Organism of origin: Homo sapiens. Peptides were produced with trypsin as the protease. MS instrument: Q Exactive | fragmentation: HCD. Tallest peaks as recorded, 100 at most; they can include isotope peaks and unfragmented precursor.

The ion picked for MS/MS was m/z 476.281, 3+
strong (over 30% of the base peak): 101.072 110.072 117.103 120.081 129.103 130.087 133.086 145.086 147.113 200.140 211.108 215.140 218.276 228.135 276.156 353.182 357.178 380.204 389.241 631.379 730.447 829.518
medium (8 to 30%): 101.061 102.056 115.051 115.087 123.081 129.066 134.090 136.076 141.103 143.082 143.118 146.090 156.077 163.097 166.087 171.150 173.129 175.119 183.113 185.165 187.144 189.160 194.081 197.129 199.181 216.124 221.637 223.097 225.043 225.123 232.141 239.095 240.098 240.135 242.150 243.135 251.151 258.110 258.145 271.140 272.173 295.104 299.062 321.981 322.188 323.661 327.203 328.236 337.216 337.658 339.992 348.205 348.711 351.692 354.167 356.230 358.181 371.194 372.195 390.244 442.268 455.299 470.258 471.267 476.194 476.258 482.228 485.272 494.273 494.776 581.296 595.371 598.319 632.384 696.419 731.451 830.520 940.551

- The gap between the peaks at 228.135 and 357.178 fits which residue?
  The spacing comes out at 129.043. That corresponds to glutamate (E), residue mass 129.043.

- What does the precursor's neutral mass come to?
  The value is 1425.821 Da, the product of (m/z − 1.00728) and 3.

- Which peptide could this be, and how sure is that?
  VQEIQVVK[GG]LEK 99%

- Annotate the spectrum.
  y4+ = 631.38; y1+ = 147.11; b2+ = 228.14; y1-H2O+ = 129.10; b3+ = 357.18; y5+ = 730.45; y1-NH3+ = 130.09; immonium Q = 101.07; y3+ = 389.24; a2+ = 200.14; int(QEI-H2O) = 353.18; b2-NH3+ = 211.11; y6+ = 829.52; y2+ = 276.16; b4+ = 470.26; int(K[GG]LE) = 485.27; y2-H2O+ = 258.15; int(QEI) = 371.19; y5+ isotope = 731.45; y4+ isotope = 632.38; immonium E = 102.06; b5+ = 598.32; y6+ isotope = 830.52; b3+ isotope = 358.18; a4+ = 442.27; b5-NH3+ = 581.30; int(QVV) = 327.20; y3+ isotope = 390.24; int(QEI) isotope = 372.20; int(VK[GG]L) = 455.30; y7-NH3+ = 940.55

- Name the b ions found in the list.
  b2, b3, b4 and b5.